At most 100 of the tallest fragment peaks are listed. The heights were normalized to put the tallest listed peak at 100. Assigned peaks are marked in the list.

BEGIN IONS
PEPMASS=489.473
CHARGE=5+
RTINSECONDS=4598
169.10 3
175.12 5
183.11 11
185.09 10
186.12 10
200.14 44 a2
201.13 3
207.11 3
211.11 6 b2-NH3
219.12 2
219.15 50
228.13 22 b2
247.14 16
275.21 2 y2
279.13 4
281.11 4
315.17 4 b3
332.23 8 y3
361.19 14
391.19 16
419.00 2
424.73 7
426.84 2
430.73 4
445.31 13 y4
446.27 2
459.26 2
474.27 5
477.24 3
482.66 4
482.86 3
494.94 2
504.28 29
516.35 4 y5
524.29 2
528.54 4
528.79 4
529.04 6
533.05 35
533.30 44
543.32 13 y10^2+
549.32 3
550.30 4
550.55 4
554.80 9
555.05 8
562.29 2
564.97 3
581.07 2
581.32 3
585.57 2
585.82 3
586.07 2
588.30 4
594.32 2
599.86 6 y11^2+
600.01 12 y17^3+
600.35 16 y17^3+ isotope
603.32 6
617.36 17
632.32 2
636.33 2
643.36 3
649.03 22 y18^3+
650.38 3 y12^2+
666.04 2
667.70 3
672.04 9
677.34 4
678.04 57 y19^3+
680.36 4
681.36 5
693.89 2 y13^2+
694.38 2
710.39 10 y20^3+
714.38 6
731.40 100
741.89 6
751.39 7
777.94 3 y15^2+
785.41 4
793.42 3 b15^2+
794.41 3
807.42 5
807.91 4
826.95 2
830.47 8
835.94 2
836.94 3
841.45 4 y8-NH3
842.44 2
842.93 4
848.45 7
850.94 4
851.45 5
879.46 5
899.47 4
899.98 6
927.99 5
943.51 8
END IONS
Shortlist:
  NLSPSFSRPASTIARPNMALGKK, confident
PTMs: none | Monoisotopic mass: 2442.3165 Da | Share of listed intensity explained: 29% | Protein: Lysine-rich nucleolar protein 1 (KNOP1, Q1ED39) | Position in protein: 385-407 | Protein's organism: Homo sapiens | Observed mass: 2442.329 Da | Order not shown by the fragments: N1-L2, S7-R8, P9-A10, A14-R15, P16-M18

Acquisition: Source species: Homo sapiens. The sample was digested using trypsin. Fragmentation technique: HCD.